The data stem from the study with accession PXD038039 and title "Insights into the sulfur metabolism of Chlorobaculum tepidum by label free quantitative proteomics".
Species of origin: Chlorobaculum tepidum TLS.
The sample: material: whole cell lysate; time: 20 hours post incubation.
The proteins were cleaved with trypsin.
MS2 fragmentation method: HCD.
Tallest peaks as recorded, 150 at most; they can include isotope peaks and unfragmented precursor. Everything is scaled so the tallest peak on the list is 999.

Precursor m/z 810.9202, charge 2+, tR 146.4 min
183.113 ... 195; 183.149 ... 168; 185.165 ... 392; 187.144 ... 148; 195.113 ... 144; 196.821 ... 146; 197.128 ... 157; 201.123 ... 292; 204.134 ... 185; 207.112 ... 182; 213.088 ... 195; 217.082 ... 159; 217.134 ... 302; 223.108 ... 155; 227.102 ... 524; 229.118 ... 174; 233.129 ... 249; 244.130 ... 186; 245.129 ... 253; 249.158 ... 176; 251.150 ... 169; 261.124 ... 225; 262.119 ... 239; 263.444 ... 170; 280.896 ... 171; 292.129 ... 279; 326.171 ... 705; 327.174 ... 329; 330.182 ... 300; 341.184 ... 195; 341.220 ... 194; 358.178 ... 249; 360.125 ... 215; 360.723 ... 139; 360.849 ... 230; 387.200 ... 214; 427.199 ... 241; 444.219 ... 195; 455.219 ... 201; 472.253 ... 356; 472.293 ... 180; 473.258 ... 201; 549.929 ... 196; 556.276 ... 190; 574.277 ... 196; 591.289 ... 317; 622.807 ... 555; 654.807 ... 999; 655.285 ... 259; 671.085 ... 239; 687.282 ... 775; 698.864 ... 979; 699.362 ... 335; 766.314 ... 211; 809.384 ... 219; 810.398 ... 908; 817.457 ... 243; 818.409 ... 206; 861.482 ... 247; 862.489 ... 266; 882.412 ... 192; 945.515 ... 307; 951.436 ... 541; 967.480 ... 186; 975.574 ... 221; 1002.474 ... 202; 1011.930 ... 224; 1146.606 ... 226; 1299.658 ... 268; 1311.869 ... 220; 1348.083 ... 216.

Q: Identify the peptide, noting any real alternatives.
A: (pyro)-QIPPEQQIIFGPDR (confidence 0.99)

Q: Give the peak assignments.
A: 197.128 a2 | 207.112 b2-H2O | 387.200 y3 | 444.219 y4 | 591.289 y5 | 698.864 y12++ | 699.362 y12++ M+1 | 817.457 y7 | 945.515 y8 | 1299.658 y11

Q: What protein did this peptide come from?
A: Quinolinate synthase (nadA, Q8KEW2), residues 151 to 164.